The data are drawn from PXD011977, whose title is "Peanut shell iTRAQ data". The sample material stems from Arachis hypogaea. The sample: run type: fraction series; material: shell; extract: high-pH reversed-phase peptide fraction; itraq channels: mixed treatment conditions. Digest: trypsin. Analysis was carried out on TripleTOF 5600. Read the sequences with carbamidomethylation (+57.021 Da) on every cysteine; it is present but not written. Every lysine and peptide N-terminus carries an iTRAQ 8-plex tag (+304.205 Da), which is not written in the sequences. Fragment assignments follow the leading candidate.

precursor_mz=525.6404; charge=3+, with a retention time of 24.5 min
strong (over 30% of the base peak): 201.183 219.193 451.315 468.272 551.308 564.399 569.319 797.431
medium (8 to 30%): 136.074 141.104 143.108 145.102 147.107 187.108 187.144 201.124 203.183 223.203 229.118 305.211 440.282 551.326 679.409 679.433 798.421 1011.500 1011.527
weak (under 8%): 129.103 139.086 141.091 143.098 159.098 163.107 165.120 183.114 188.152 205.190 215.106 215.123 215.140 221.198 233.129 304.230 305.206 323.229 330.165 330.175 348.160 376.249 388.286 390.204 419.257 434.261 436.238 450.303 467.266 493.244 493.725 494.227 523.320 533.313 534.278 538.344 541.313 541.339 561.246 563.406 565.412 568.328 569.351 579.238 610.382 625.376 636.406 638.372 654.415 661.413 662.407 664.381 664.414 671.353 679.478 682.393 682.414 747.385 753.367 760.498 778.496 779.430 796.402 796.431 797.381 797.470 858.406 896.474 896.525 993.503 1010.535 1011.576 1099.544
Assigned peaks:
y(1) 451.32
y(2) 564.40
y(3) 679.43
y(4) 778.50
b(1) 468.27
b(2) 569.32
b(3) 682.41
b(4) 797.43
b(6) 1011.53
y(3)-H2O 661.41
y(3)-NH3 662.41
y(4)-H2O 760.50
b(2)-H2O 551.31
b(4)-H2O 779.43
b(6)-H2O 993.50
a(1) 440.28
a(2) 541.34
a(3) 654.42
int DV-CO 187.11
int TL-CO 187.14
int LD-CO 201.12
int DV 215.11
int TL 215.14
int LD 229.12
int TLD 330.17
imm. Y 136.07
intact tag 305.21
y(2) iso1 565.41
b(4) iso1 798.42
Match: YTLDVDLK
Estimated confidence: very strong, 99%
Error: -11.6 ppm; Share of listed intensity explained: 57%; Backbone bonds with an ion: 7 of 7; Neutral mass: 1573.899 Da